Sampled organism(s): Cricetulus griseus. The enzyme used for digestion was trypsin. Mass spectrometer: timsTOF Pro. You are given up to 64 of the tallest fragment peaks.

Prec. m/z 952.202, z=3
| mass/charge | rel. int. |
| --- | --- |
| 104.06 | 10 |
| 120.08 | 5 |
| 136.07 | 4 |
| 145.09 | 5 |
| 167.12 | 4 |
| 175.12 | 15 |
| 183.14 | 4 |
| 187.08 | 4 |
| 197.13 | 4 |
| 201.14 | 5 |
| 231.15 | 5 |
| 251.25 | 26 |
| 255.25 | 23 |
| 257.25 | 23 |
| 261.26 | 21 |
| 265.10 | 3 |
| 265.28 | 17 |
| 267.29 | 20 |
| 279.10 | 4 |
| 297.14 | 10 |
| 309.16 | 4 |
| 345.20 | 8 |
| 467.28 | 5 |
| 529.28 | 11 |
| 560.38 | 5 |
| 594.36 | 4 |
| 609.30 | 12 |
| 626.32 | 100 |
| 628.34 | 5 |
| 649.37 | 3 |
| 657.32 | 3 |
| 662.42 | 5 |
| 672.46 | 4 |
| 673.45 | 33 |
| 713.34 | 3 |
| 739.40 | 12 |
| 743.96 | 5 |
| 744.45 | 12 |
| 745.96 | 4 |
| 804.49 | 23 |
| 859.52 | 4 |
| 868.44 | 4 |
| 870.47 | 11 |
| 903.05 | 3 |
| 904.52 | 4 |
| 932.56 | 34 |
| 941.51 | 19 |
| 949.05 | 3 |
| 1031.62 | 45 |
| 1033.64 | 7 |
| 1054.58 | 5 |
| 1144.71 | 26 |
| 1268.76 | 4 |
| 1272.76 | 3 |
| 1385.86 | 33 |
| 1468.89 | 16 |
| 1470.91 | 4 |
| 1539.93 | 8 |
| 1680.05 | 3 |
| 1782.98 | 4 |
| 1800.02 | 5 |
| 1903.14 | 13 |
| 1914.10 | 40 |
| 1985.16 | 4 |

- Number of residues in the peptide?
  The peptide is 23 residues long.

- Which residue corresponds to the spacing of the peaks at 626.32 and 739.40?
  Observed 113.08, residue mass 113.08, matched to leucine or isoleucine (L/I).

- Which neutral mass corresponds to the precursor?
  The expression (m/z − 1.00728) × 3 evaluates to 2853.584 Da.

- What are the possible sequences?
  1) (+304.21)-AALIMQVLQLTADQIAMLPPEQR (99%)

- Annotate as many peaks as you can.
  - 175.12: y1
- 529.28: y4
- 626.32: y5
- 739.40: y6
- 870.47: y7
- 1054.58: y9
- 560.38: b3
- 673.45: b4
- 804.49: b5
- 932.56: b6
- 1031.62: b7
- 1144.71: b8
- 1272.76: b9
- 1385.86: b10
- 1914.10: b15
- 1985.16: b16
- 609.30: y5-NH3
- 1468.89: b11-H2O
- 1539.93: b12-H2O
- 1782.98: b14-H2O
- 104.06: imm. M

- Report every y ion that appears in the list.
  y1, y4, y5, y6, y7 and y9.

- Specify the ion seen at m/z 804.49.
  The peak at m/z 804.49 is assigned to b5, which represents the first 5 residues (AALIM), charge 1+.

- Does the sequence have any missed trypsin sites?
  Zero.

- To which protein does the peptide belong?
  Cleavage stimulation factor subunit 2 tau variant (Cstf2t, A0A9J7JJ37), residues 615 to 637 (not unique: other genes encoding it, 5).